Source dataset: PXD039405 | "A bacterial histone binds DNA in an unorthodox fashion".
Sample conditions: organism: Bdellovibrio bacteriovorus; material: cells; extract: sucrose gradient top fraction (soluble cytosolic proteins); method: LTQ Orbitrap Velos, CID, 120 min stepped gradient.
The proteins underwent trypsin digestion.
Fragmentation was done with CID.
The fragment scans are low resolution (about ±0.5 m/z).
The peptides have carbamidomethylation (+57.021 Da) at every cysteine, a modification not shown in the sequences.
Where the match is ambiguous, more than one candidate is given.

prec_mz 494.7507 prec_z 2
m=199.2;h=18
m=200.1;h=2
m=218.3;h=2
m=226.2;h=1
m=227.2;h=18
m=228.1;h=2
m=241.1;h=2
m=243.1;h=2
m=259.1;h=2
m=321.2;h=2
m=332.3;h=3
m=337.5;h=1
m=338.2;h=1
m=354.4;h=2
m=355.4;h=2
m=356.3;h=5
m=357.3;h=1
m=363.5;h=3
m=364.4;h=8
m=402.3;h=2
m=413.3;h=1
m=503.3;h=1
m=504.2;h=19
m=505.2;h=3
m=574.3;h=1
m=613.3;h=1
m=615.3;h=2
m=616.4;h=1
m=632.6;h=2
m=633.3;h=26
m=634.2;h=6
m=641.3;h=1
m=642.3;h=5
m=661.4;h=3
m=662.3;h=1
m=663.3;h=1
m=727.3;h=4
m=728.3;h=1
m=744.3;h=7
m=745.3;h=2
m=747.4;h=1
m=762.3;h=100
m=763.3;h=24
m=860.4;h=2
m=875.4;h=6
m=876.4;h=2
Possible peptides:
1. LIEEGDNAK (confidence 50%)
2. LLEEGDNAK (confidence 50%)
Leucine and isoleucine cannot be told apart here.
Assignments (best match): a2 = 199.2, b2 = 227.2, y3 = 332.3, b3 = 356.3, b3 13C = 357.3, y5 = 504.2, y5 13C = 505.2, y6 = 633.3, y6 13C = 634.2, y7-H2O = 744.3, y7 = 762.3, y7 13C = 763.3, y8 = 875.4, y8 13C = 876.4